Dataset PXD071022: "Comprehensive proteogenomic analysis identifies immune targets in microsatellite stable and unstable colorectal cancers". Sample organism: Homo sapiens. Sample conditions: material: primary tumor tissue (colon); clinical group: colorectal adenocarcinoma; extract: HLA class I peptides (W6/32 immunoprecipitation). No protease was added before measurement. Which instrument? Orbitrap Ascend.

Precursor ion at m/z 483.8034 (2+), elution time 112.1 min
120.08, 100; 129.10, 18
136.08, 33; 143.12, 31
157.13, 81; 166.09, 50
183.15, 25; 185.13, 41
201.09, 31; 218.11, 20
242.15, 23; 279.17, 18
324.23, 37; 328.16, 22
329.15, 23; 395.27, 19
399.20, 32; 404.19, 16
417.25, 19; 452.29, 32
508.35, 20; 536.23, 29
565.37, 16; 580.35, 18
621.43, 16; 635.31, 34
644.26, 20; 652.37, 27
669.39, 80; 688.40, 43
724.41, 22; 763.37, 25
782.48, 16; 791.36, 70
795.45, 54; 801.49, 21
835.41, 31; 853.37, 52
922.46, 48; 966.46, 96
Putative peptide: ALLPLLQQA (prob. 0.99)
PTMs: none; Monoisotopic mass: 965.5910 Da; Mass error: +1.3 ppm; Share of listed intensity explained: 34%; Bonds covered: 6 of 8; Protein match: Retinol dehydrogenase 5 (RDH5, Q92781); Residues: 146-154; Organism: Homo sapiens; Measured neutral mass: 965.592 Da; Residues the ladder does not order: A1-L2, Q8-A9
Fragment annotation: {"218.11": "y2", "669.39": "y6", "782.48": "y7", "185.13": "b2", "395.27": "b4", "508.35": "b5", "621.43": "b6", "201.09": "y2-NH3", "328.16": "y3-H2O", "329.15": "y3-NH3", "652.37": "y6-NH3", "157.13": "a2", "324.23": "LLP internal", "452.29": "PLLQ internal", "580.35": "PLLQQ internal"}